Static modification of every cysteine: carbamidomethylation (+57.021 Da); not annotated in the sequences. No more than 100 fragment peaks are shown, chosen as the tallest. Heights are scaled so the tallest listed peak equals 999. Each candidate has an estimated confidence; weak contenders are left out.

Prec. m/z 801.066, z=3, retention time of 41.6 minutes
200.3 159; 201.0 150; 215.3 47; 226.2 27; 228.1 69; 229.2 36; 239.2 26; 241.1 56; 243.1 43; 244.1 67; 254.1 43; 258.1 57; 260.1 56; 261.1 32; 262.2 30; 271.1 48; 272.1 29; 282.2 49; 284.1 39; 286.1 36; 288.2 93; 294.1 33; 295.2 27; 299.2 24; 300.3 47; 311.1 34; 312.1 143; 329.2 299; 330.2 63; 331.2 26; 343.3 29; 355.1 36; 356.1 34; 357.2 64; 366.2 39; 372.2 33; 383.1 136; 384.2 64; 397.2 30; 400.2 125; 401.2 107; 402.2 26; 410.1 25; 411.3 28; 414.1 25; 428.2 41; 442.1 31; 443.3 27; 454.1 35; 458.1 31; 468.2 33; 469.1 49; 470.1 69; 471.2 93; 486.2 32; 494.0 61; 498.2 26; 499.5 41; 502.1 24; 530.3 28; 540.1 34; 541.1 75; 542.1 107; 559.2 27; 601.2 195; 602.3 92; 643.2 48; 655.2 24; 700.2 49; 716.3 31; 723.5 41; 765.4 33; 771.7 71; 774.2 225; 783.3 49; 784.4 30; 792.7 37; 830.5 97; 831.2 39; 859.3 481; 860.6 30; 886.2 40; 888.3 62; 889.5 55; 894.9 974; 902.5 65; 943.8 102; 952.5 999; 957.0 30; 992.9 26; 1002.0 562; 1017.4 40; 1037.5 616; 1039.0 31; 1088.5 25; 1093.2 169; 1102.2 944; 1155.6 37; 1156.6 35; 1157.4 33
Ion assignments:
y3++ or b4++ 201.0
y2+ 288.2
b3-NH3+ 312.1
b3+ 329.2
b4-NH3+ or y3-H2O+ 383.1
b4+ 400.2
a5+ 471.2
y4+ 530.3
y5+ 601.2
y5+ 13C 602.3
y6+ 716.3
y13++ 774.2
y14++ 830.5
y15++ 859.3
y16++ 894.9
y17++ 952.5
y18++ 1002.0
y19++ 1037.5
Top hit: AQEAVDAGITCLGENRDAELLR (0.99)
Mods: only the fixed ones
Share of listed intensity explained: 54%
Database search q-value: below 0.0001
From protein: Pyridoxal phosphate homeostasis protein (ylmE, O31727)
Species: Bacillus subtilis
Neutral mass: 2400.176 Da

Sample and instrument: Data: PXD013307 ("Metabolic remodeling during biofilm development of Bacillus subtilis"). The analysed material came from Bacillus subtilis subsp. subtilis NCIB 3610 = ATCC 6051 = DSM 10. The sample: strain: NCIB 3610; material: pellicle biofilm cells; time: 32 h. The protease used was trypsin. Precursor fragmentation: HCD. Fragment m/z values are accurate only to about 0.5.